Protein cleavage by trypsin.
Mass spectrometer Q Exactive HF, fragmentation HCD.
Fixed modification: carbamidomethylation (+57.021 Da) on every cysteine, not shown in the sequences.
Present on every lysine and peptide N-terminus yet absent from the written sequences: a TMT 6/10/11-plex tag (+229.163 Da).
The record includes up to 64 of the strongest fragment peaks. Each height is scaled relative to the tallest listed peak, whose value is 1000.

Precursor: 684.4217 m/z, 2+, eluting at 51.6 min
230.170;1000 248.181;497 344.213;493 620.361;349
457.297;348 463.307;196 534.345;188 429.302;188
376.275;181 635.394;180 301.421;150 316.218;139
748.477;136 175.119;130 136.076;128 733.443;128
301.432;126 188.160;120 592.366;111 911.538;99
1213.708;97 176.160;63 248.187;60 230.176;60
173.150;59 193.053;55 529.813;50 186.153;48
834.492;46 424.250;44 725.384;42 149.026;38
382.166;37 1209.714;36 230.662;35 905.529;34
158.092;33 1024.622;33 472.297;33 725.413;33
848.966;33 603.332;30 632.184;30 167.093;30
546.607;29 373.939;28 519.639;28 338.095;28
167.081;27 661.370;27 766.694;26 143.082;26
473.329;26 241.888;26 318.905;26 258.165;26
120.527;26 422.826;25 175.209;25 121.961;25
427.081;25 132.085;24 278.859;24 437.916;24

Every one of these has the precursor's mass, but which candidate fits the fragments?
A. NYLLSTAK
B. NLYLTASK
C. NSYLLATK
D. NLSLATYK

The answer is B, NLYLTASK.

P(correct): 0.99
Ion assignments:
- imm(Y), 136.076
- whole tag, 230.170
- a(1), 316.218
- b(1), 344.213
- y(1), 376.275
- a(2), 429.302
- b(2), 457.297
- y(2), 463.307
- y(3), 534.345
- a(3), 592.366
- b(3)-NH3, 603.332
- b(3), 620.361
- y(4), 635.394
- b(4), 733.443
- y(5), 748.477
- b(5), 834.492
- b(6), 905.529
- y(6), 911.538
- y(7), 1024.622